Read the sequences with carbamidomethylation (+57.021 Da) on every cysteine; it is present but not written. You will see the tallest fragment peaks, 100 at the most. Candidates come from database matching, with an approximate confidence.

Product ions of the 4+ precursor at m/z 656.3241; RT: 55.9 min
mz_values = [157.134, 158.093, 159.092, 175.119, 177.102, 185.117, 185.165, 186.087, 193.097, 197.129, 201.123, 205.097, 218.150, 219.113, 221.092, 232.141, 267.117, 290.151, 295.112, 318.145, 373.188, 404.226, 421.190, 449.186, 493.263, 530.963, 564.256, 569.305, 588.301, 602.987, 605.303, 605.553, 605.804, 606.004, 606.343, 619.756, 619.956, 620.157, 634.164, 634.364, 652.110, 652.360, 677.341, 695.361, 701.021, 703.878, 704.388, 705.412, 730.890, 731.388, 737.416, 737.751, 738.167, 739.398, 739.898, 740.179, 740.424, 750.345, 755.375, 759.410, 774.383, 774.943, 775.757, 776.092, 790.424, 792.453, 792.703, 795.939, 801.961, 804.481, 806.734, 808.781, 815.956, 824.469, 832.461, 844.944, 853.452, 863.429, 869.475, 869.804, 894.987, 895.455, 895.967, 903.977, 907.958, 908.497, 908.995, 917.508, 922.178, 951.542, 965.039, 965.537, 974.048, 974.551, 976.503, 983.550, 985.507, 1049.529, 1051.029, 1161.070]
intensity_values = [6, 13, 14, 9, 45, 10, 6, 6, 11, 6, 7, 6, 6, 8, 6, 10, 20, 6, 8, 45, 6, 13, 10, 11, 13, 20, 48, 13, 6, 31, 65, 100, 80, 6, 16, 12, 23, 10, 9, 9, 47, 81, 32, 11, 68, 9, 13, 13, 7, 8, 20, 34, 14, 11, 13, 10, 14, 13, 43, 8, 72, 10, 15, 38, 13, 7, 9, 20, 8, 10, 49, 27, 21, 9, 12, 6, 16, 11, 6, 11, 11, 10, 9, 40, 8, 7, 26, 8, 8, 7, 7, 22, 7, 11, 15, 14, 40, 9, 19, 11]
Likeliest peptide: GFPGYMYTDLATIYERAGRVEGR [99%]
Bond coverage: 12 of 22 | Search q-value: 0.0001 | Taxon: Drosophila melanogaster | Precursor neutral mass: 2621.267 Da
Matched peaks: 158.09 [y_1-NH3], 175.12 [y_1], 177.10 [a_2], 205.10 [b_2], 232.14 [y_2], 318.15 [internal PGY], 449.19 [internal PGYM], 493.26 [y_13 3+], 530.96 [y_14 3+], 569.31 [y_15 3+], 588.30 [y_10-NH3 2+], 602.99 [y_16 3+], 605.30 [y_21 4+], 605.55 [y_21 4+ isotope], 605.80 [y_21 4+ 2nd isotope], 695.36 [y_12-NH3 2+], 701.02 [y_18 3+], 703.88 [y_12 2+], 730.89 [y_13-NH3 2+], 731.39 [y_13-NH3 2+ isotope], 739.40 [y_13 2+], 739.90 [y_13 2+ isotope], 755.38 [y_19 3+], 774.38 [y_20 3+], 795.94 [y_14 2+], 806.73 [y_21 3+], 844.94 [y_15-NH3 2+], 853.45 [y_15 2+], 903.98 [y_16 2+], 976.50 [y_17-H2O 2+], 985.51 [y_17 2+], 1051.03 [y_18 2+], 1161.07 [y_20 2+]

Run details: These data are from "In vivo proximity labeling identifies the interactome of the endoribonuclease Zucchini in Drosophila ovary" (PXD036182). Organism(s): Drosophila melanogaster. Sample details: material: ovary; genotype: transgenic Zucchini-TurboID; treatment: bait: Zucchini-TurboID; extract: streptavidin-enriched biotinylated peptides. Digestion protease: trypsin. Run on Orbitrap Eclipse, fragmented with HCD.